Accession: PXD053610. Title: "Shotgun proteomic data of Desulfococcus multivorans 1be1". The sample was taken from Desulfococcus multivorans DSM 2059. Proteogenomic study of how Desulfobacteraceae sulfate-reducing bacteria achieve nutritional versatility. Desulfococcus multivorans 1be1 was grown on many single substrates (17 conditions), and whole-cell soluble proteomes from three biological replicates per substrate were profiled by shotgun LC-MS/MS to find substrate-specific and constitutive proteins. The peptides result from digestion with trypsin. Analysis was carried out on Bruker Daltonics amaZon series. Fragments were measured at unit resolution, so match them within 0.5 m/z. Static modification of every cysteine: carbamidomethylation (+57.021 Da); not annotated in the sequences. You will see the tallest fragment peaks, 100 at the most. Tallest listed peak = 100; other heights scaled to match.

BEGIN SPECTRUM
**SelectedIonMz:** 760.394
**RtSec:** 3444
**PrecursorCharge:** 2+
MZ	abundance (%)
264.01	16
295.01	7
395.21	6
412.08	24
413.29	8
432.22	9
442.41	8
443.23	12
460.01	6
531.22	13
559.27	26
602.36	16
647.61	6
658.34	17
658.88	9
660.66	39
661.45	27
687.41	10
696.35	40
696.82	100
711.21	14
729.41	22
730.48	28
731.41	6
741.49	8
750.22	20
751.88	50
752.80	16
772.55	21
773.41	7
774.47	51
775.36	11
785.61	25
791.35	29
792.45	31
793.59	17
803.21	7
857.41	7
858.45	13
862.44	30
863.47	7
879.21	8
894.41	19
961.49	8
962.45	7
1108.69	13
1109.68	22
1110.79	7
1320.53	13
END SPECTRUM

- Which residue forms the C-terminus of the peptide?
  K (lysine).

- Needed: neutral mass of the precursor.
  From (m/z − 1.00728) × 2 we get 1518.773 Da.

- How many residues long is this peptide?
  Residues: 14.

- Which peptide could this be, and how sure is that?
  1) KAPDFVAPAYQQGK - 0.99

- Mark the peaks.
  791.35 y7, 862.44 y8, 432.22 y8(2+), 961.49 y9, 1108.69 y10, 1320.53 y12, 660.66 y12(2+), 696.82 y13(2+), 412.08 b4, 559.27 b5, 658.34 b6, 729.41 b7, 658.88 b12(2+), 443.23 y4-17, 395.21 b4-17, 531.22 a5 or b10(2+), 687.41 b13(2+) or y13-18(2+), 863.47 y8 iso1